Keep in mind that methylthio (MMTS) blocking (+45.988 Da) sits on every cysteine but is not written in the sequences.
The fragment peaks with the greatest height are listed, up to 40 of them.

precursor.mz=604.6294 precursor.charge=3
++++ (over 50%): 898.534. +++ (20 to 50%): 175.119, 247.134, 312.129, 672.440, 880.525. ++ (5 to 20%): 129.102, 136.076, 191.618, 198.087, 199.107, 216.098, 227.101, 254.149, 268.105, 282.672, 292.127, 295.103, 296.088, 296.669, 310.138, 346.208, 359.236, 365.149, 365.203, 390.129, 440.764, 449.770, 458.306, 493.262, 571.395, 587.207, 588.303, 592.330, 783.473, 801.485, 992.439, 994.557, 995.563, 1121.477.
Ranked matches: {"RAHQVVEDGYEFFSK": "90%"}
PTMs: none; Molecular formula: C82H118N22O25; Calculated mass: 1810.8638 Da; Mass error: +1.4 ppm; Bonds covered: 5 of 14; Observed mass: 1810.866 Da; Residues the ladder does not order: R1-H3, D8-K15
Identified fragments: y1-H2O 129.102; imm. Y 136.076; b4^2 247.134; b5^2 296.669; b3 365.203; b4 493.262; b5 592.330; y8 992.439; y9 1121.477

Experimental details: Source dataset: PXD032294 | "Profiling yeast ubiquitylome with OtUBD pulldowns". The sample is from Saccharomyces cerevisiae. Sample details: material: whole cell lysate, affinity pulldown eluate; medium: YPD; time: mid-exponential phase. Peptides were generated by digestion with trypsin. The instrument was Q Exactive.